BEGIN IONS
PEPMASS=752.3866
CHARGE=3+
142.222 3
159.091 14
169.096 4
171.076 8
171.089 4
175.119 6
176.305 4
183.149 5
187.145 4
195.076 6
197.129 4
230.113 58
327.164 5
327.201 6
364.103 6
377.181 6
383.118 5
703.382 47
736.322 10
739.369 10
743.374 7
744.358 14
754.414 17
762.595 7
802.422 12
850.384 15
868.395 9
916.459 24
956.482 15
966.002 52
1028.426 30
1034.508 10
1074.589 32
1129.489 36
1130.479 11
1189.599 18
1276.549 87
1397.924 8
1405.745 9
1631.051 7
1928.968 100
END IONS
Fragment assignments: {"y1+": 175.119, "y9+": 1074.589, "y12+": 1405.745, "y12++": 703.382, "y16++": 916.459, "y17+": 1928.968, "b3+": 327.164, "b8+": 850.384, "y17-NH3++": 956.482}
Candidate peptides: {"TPQPPAEEPPHPLTYSQLPR": "fairly high, 90%"}
Modified residues: none
Calculated mass: 2254.1382 Da
Mass error: -0.1 ppm
Matched intensity: 34%
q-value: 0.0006
Protein's organism: Homo sapiens

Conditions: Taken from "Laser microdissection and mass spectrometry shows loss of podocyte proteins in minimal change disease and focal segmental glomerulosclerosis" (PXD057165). Sample organism: Homo sapiens. The sample: material: kidney glomeruli (laser-microdissected, FFPE biopsy); clinical group: minimal change disease. The peptides result from digestion with trypsin. The instrument was Q Exactive.